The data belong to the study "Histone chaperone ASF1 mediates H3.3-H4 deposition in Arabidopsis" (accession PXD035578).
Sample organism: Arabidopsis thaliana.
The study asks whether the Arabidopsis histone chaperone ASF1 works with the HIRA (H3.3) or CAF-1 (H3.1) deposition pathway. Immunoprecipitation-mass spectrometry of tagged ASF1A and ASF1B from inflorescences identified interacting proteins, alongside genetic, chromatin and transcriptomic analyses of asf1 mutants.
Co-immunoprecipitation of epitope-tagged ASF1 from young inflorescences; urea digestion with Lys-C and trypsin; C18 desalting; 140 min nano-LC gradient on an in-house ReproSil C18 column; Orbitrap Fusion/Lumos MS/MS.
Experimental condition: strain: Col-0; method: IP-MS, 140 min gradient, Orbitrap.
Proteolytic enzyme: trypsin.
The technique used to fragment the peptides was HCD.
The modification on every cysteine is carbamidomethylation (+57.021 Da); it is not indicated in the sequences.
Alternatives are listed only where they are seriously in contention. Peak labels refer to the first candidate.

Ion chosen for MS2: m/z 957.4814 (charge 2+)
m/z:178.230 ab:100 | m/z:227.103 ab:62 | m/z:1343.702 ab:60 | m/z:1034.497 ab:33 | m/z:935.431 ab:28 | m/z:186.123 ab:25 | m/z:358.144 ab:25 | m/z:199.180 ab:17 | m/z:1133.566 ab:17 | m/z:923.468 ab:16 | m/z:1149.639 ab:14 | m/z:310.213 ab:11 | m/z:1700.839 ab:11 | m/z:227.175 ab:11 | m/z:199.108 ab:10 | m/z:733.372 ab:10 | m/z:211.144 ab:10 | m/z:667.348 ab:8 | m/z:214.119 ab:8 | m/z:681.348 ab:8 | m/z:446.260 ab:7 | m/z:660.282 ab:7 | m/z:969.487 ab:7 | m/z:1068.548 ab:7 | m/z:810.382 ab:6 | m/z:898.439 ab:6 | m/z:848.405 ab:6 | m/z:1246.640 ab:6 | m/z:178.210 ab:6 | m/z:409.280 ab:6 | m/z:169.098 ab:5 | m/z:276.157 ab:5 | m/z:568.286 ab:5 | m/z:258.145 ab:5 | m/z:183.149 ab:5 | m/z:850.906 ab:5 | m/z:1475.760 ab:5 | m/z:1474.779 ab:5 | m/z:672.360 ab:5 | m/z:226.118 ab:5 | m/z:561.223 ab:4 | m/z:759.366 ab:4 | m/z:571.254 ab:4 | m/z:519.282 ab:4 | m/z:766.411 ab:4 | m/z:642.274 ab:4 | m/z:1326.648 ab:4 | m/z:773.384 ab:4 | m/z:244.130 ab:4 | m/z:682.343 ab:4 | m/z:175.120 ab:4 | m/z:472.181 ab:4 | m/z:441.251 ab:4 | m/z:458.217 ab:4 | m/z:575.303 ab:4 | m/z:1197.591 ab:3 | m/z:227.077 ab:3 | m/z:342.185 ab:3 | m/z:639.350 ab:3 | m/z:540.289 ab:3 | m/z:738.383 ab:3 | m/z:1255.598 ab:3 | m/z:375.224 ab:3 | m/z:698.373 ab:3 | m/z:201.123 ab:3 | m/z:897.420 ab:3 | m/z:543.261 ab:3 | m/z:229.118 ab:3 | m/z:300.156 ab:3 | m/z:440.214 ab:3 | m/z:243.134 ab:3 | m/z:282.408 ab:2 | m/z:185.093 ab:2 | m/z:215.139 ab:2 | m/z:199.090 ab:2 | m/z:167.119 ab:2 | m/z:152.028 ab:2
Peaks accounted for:
  276.157 y2 +EK
  375.224 y3 +V
  446.260 y4 +A
  575.303 y5 +E
  733.372 y7 +SA
  848.405 y8 +D
  935.431 y9 +S
  1034.497 y10 +V
  1133.566 y11 +V
  1343.702 y13 +PL
  672.360 y13 2+
  1700.839 y16 +PEM
  214.119 b2 +NV
  440.214 b4 +PE
  571.254 b5 +M
  258.145 y2-H2O
  186.123 a2
  543.261 a5
  300.156 internal-EAV
  310.213 internal-PLV
  342.185 internal-MPL
  358.144 internal-PEM
  409.280 internal-PLVV
  441.251 internal-MPLV
  667.348 internal-PEMPLV
Rank 1: NVPEMPLVVSDSAEAVEK
Reliability: secure, 99%
Other contenders: n/a
Modified residues: none | Share of listed intensity explained: 41% | Backbone bonds with an ion: 12 of 17 | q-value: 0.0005 | Observed mass: 1912.948 Da | Peptide ends: one end was not made by the enzyme | Order not fixed by the main ion series: N1-V2, P3-E4, P6-L7, S12-A13, E17-K18